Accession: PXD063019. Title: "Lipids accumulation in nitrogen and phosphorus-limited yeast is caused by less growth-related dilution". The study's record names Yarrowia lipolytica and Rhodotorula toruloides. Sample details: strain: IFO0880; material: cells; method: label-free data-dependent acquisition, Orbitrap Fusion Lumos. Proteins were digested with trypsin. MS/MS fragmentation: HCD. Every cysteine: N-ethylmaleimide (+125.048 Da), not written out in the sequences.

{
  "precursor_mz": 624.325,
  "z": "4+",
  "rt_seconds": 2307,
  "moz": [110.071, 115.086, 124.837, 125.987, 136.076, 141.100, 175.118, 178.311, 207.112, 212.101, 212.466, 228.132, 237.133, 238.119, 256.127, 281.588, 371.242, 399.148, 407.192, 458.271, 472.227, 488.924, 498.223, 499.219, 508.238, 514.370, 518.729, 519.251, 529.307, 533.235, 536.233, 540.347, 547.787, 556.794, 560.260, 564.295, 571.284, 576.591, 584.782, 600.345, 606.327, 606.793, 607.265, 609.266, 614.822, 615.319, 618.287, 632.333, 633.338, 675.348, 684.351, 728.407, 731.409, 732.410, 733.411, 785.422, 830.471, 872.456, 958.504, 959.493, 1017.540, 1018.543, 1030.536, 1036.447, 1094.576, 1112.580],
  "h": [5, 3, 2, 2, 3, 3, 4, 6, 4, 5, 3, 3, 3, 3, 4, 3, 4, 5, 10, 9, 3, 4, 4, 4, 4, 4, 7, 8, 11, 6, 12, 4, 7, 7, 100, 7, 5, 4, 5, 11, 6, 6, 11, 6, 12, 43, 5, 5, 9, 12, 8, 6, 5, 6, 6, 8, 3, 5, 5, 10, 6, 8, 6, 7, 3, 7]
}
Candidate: HVLPHSPSVGTPGTPASSGQAASPVR, 99%
Calculated monoisotopic mass: 2493.2724 Da
Share of listed intensity explained: 30%
Backbone bonds with an ion: 14 of 25
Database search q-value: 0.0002
Taxon: Rhodotorula toruloides
Observed mass: 2493.271 Da
Marked peaks:
H immonium	110.071
y(1)	175.118
b(2)	237.133
int(GTP-H2O)	238.119
int(GTP)	256.127
y(3)	371.242
y(4)	458.271
b(15)(3+)	488.924
y(5)	529.307
b(11)-H2O(2+)	547.787
b(11)(2+)	556.794
y(12)(2+)	564.295
y(6)	600.345
y(13)(2+)	614.822
b(14)-H2O(2+)	675.348
b(14)(2+)	684.351
y(7)	728.407
y(8)	785.422
y(9)	872.456
y(10)	959.493
y(11)	1030.536
b(11)-H2O	1094.576
b(11)	1112.580